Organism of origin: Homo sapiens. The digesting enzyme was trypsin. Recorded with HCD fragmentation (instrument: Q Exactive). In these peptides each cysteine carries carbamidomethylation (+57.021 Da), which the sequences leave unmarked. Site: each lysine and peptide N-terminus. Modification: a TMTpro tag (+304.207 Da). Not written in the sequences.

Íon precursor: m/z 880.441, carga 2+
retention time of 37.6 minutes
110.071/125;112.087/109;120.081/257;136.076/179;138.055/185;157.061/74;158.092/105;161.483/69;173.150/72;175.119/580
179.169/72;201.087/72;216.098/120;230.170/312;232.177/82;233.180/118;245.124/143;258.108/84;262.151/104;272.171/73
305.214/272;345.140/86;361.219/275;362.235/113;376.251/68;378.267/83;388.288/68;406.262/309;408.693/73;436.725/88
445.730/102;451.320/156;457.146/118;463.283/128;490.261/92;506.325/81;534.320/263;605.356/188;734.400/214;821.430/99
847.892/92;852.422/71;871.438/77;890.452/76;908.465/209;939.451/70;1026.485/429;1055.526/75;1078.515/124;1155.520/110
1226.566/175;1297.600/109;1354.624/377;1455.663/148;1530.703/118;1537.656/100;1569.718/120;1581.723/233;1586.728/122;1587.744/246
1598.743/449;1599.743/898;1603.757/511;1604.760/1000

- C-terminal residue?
  Arginine, symbol R.

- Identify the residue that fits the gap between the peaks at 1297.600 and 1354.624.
  Here the gap is 57.024, a match for glycine (G) with its residue mass of 57.021.

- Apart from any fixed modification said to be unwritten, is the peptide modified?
  No, there is none to report.

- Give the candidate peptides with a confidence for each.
  TGAAESSFSQEVSR (99%)

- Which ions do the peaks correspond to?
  [(175.119, "y1+"), (1026.485, "y9+"), (1354.624, "y13+"), (406.262, "b1+"), (361.219, "y3+"), (305.214, "cleaved tag"), (534.320, "b3+"), (120.081, "immonium F"), (734.400, "b5+"), (908.465, "b7+"), (605.356, "b4+"), (1226.566, "y11+"), (245.124, "y2-NH3+"), (463.283, "b2+"), (216.098, "internal-SQ"), (1155.520, "y10+"), (112.087, "immonium R-NH3"), (1297.600, "y12+"), (158.092, "y1-NH3+"), (262.151, "y2+"), (821.430, "b6+"), (490.261, "y4+"), (345.140, "internal-SQE"), (258.108, "internal-QE"), (378.267, "a1+"), (506.325, "a3+"), (871.438, "prec-H2O++"), (890.452, "b7-H2O+"), (1055.526, "b8+"), (201.087, "internal-AE"), (852.422, "y7+"), (939.451, "y8+")]

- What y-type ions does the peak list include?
  y1, y2, y3, y4, y7, y8, y9, y10, y11, y12 and y13.